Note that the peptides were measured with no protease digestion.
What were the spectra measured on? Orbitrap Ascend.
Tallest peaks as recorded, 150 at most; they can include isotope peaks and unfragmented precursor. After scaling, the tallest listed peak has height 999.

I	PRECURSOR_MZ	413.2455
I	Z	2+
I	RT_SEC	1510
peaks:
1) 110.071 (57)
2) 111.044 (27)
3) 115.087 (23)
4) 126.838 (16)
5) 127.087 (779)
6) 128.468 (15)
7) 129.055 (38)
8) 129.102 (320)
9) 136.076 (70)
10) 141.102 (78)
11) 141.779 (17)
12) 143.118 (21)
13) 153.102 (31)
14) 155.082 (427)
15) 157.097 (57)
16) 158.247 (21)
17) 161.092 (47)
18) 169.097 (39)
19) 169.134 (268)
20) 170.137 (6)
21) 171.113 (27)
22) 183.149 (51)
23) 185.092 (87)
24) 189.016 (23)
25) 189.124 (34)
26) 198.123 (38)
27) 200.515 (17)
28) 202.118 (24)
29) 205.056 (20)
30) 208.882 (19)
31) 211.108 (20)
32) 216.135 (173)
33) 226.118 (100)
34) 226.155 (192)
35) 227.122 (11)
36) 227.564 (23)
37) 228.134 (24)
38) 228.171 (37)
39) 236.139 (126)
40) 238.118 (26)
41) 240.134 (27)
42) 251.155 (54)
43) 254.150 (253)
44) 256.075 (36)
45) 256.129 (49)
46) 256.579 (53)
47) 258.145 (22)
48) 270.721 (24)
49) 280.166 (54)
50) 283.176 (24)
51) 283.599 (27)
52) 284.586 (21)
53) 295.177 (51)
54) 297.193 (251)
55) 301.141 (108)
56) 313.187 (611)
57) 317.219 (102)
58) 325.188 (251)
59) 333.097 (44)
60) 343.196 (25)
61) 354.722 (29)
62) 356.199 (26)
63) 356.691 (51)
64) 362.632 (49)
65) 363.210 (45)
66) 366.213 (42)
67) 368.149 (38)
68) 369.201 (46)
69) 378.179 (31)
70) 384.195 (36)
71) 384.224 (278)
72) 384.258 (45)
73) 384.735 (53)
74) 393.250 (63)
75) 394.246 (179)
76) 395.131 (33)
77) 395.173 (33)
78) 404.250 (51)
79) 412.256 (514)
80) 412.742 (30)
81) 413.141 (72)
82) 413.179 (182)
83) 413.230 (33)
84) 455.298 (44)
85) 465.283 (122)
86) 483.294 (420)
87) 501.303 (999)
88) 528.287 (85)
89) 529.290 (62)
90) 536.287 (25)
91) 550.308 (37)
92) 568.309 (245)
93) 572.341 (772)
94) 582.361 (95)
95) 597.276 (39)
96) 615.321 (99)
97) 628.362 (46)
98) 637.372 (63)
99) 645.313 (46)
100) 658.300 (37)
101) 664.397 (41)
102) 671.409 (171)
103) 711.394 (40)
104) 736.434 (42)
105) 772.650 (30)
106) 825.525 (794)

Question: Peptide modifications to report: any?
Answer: No modification to report.

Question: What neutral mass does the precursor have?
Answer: M = (m/z − 1.00728) × 2 = 824.476 Da.

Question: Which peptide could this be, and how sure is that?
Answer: GPVAPSKVA
Assignment confidence: 99%

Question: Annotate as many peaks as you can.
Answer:
ion	m/z
a2	127.087
int. AP-CO	141.102
b2	155.082
int. PS-CO	157.097
int. AP	169.097
y2-H2O	171.113
int. PS	185.092
y2	189.124
int. SK-H2O	198.123
int. SK	216.135
a3	226.155
int. KV	228.171
b3-H2O	236.139
int. APS-H2O	238.118
y5++	251.155
b3	254.150
int. APS	256.129
int. PSK-H2O	295.177
a4	297.193
int. PSK	313.187
y3	317.219
b4	325.188
int. APSK	384.224
y8++	384.735
y4	404.250
int. PSKV	412.256
y5-H2O	483.294
y5	501.303
y6	572.341
b7	637.372
y7	671.409
b8	736.434

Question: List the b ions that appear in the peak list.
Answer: b2, b3, b4, b7 and b8.

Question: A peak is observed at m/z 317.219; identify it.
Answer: That peak, m/z 317.219, is y3: the last 3 residues (KVA), charge 1+.